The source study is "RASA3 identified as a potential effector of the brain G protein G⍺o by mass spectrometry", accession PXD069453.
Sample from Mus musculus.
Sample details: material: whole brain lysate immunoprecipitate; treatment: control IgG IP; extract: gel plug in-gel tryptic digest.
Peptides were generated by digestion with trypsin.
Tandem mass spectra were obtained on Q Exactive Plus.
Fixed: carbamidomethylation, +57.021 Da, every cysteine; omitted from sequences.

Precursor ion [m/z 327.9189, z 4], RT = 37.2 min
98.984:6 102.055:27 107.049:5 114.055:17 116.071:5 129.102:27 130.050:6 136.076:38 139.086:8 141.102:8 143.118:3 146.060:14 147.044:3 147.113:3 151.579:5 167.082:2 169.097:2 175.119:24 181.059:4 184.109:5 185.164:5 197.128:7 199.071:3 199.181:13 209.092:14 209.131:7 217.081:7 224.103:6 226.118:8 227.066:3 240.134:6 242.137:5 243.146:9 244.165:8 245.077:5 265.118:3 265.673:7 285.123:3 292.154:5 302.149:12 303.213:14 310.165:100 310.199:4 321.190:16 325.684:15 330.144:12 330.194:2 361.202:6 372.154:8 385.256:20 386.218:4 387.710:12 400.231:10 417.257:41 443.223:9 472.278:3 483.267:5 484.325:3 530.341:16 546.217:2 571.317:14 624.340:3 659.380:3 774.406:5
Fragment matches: {"y3": 417.257, "immonium Y": 136.076, "immonium E": 102.055, "y1": 175.119, "y5-18^2+": 321.190, "y4": 530.341, "y2": 303.213, "y6^2+": 387.710, "y3-17": 400.231, "y7-18^2+": 443.223, "b2": 243.146, "b2-17": 226.118, "y4^2+": 265.673, "y3^2+": 209.131, "y6": 774.406, "y5": 659.380, "y5^2+": 330.194}
ID: NKYEDEINKR
Assignment confidence: near certain, 99%
PTMs: none; Molecular formula: C55H89N17O20; Calculated monoisotopic mass: 1307.6470 Da; Precursor error: -0.4 ppm; Bond coverage: 7 of 9; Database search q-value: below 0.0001; Observed mass: 1307.646 Da